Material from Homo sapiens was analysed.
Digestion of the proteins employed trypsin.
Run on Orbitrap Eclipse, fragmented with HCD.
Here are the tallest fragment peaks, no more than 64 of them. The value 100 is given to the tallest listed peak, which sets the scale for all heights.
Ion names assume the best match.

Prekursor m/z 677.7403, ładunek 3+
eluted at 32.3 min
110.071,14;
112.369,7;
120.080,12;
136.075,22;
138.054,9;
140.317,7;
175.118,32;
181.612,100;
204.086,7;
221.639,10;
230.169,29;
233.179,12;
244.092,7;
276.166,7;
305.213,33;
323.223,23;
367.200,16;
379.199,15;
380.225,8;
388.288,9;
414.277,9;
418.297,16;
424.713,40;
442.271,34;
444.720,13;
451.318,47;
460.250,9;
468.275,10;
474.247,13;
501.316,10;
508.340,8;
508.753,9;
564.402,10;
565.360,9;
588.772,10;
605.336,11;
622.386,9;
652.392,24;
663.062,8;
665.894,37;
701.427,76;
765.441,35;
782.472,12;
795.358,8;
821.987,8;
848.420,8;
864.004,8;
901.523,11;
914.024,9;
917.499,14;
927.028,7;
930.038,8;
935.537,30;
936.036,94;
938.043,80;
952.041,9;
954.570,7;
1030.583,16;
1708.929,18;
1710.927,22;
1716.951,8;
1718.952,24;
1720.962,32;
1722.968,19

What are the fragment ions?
{"175.12": "y1 +R", "276.17": "y2 +T", "701.43": "y6", "917.50": "y8 +TD", "1030.58": "y9 +L", "782.47": "y11(2+) +TK(tmtpro)", "468.28": "b1 +(tmtpro)-Y", "501.32": "b3(2+) +TK(tmtpro)", "665.89": "b6(2+) +LTD", "765.44": "b8(2+) +AQ", "821.99": "b9(2+) +I", "136.08": "imm Y", "305.21": "tag ion"}

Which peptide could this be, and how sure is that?
(tmtpro)-YTK(tmtpro)LTDAQILTR [99%]

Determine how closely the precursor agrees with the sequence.
Calculation gives m/z 677.7413, hence an error of -1.5 ppm.

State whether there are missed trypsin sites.
Number missed: 1, directly after K3.